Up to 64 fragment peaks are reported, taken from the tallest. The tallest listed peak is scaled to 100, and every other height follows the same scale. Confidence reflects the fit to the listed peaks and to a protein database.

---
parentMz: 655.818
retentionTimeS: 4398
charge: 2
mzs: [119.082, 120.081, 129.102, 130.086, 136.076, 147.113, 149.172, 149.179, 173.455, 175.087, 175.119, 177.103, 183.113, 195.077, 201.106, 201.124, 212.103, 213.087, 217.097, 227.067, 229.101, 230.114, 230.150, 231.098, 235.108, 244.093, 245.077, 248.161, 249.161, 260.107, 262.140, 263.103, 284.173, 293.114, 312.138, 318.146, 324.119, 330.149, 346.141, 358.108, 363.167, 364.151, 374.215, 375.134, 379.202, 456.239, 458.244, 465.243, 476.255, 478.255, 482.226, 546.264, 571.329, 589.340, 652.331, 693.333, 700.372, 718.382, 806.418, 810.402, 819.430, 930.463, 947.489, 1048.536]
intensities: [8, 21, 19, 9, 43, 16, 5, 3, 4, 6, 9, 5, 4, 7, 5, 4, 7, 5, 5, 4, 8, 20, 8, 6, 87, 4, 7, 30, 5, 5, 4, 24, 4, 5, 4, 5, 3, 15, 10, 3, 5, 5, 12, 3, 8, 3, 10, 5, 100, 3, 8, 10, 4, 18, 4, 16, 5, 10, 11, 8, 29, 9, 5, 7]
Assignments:
immonium F 120.081
y1-H2O 129.102
y1-NH3 130.086
y1 147.113
internal PM-CO 201.106
internal TQ-H2O 212.103
internal TE-H2O 213.087
internal PM 229.101
internal TQ 230.114
y2-H2O 230.150
internal TE 231.098
a2 235.108
y2 248.161
b2 263.103
internal PMT-H2O 312.138
internal PMT 330.149
b3-H2O 346.141
b3 364.151
y3 379.202
y4-H2O 458.244
y8-H2O²⁺ 465.243
y4 476.255
y5-H2O 571.329
y5 589.340
y6-H2O 700.372
y6 718.382
y7 819.430
y8-NH3 930.463
y8 947.489
y9 1048.536
Peptide matches: {"DFTQTELPMTK": 0.99}
Modified residues: none
Chemical formula: C57H91N13O20S
Share of listed intensity explained: 68%
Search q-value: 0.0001
Protein: Precorrin-6Y C5,15-methyltransferase (Decarboxylating), CbiT subunit (cbiT, D5RA06)
Another precursor seems to contribute: EDMQLFGDAQR, 2+, precursor 655.30. Ions: y1 175.119, b2 245.077, y3 374.215, y5 546.264, y6 693.333, y7 806.418

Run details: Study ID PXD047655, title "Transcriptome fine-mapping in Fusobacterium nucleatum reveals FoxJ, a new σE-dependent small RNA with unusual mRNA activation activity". The sample was taken from Fusobacterium nucleatum subsp. nucleatum ATCC 23726. The sample: strain: ATCC 23726; material: cells; genome: NZ_CP028109.1. Enzyme used for proteolysis: trypsin. Acquired on Orbitrap Fusion with HCD.